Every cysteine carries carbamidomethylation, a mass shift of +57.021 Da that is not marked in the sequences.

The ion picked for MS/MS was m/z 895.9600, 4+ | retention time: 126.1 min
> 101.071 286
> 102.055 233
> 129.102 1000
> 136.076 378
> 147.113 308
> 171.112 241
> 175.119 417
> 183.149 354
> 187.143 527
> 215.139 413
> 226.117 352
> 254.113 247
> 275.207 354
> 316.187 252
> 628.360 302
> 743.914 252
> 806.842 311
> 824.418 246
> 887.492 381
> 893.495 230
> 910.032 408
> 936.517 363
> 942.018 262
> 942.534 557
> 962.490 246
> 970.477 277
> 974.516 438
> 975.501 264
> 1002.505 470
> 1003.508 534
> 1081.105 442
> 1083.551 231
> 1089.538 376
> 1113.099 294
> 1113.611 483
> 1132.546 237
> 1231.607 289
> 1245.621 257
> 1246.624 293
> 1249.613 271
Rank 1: ESEKPLQTGLPTGLTENQSGGPLGVDSPSAELDKK as its M+1 isotope
P(correct): 85%
Alternative assignments: none of these (15%)
Monoisotopic mass: 3578.7952 Da | Matched intensity: 33% | Organism: Homo sapiens | Neutral mass: 3579.811 Da (M+1 peak) | Order not fixed by the main ion series: E1-G9, P11-Q18, S19-L23, G24-V25, P28-D33
Peak annotations: 101.07 Imm-Q; 102.06 a(1); 129.10 y(1)-H2O; 147.11 y(1); 275.21 y(2); 887.49 y(8); 962.49 b(18) 2+; 970.48 b(9); 974.52 y(9); 1083.55 b(10); 1089.54 y(10); 1245.62 y(12); 1246.62 y(12) 13C

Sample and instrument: The biological material was derived from Homo sapiens. The sample: material: peripheral blood mononuclear cells; treatment: untreated control; extract: nuclear proteins; method: Q Exactive LC-MS/MS. Peptides were generated by digestion with trypsin. The data were collected using HCD fragmentation.